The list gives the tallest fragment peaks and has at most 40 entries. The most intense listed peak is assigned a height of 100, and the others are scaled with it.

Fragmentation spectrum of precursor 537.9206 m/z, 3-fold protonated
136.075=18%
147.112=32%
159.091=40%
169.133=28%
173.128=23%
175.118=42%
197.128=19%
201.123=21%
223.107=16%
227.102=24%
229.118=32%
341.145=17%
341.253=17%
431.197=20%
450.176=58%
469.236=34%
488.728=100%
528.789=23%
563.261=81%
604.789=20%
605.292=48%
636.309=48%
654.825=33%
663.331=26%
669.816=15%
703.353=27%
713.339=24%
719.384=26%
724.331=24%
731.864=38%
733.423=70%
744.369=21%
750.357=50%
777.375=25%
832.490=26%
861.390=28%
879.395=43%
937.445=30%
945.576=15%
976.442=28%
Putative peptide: WSAMAQSMTSRPMK (prob. 65%); another sequence or form (prob. 35%)
Measured neutral mass: 1610.740 Da
Ion assignments: y1+ at 147.112, imm. W at 159.091, y8++ at 469.236, y12++ at 669.816, y13++ at 713.339, y6+ at 719.384, b13-H2O++ at 724.331, y8+ at 937.445

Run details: The sample analysed here came from Arabidopsis thaliana. Experimental condition: material: whole seedlings; time: 11 days old. The digest was prepared with trypsin. Measured on Orbitrap Fusion Lumos (HCD).